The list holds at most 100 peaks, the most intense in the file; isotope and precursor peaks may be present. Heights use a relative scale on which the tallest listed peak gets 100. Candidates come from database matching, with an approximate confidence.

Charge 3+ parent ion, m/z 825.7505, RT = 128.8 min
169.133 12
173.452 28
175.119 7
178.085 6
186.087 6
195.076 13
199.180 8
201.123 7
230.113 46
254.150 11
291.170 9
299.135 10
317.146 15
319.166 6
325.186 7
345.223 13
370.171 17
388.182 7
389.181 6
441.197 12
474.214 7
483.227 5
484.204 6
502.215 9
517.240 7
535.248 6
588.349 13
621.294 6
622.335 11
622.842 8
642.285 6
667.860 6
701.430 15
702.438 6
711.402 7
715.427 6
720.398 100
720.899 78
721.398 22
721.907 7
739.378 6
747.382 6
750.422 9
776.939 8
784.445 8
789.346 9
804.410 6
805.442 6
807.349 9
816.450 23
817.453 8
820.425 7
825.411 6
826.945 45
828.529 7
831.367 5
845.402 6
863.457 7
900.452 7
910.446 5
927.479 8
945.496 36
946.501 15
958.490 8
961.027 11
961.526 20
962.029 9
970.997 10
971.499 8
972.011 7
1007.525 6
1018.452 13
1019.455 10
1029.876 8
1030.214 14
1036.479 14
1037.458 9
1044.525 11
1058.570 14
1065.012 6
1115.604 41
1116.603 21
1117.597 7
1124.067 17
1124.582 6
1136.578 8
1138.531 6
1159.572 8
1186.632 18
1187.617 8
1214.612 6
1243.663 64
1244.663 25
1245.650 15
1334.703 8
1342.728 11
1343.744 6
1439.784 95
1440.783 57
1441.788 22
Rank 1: TQSAFSEDGLPVGAGLEDLGK(cm)GLR (fair, 75%)
Fragment assignments: 175.12 y(1) | 186.09 int GAG | 230.11 b(2) | 254.15 int PVG | 299.14 b(3)-H2O | 317.15 b(3) | 325.19 int PVGA | 345.22 y(3) | 370.17 b(4)-H2O | 388.18 b(4) | 517.24 b(5)-H2O | 535.25 b(5) | 588.35 y(5) | 622.34 y(12)++ | 622.84 y(12)++ M+1 | 701.43 y(6) | 702.44 y(6) M+1 | 711.40 y(14)-H2O++ | 720.40 y(14)++ | 720.90 y(14)++ M+1 | 721.40 y(14)++ M+2 | 776.94 y(15)++ | 805.44 y(16)++ | 816.45 y(7) | 817.45 y(7) M+1 | 927.48 y(18)++ | 945.50 y(8) | 946.50 y(8) M+1 | 971.00 y(19)++ | 971.50 y(19)++ M+1 | 1018.45 b(10)-H2O | 1019.46 b(10)-H2O M+1 | 1044.53 y(20)++ | 1058.57 y(9) | 1115.60 y(10) | 1116.60 y(10) M+1 | 1117.60 y(10) M+2 | 1186.63 y(11) | 1187.62 y(23)++ | 1243.66 y(12) | 1244.66 y(12) M+1 | 1342.73 y(13) | 1439.78 y(14) | 1440.78 y(14) M+1 | 1441.79 y(14) M+2

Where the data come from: Experimental condition: material: cell lysate; treatment: vehicle (DMSO); time: 4 h. Peptides were generated by digestion with trypsin. Mass spectrometer used: Orbitrap Fusion.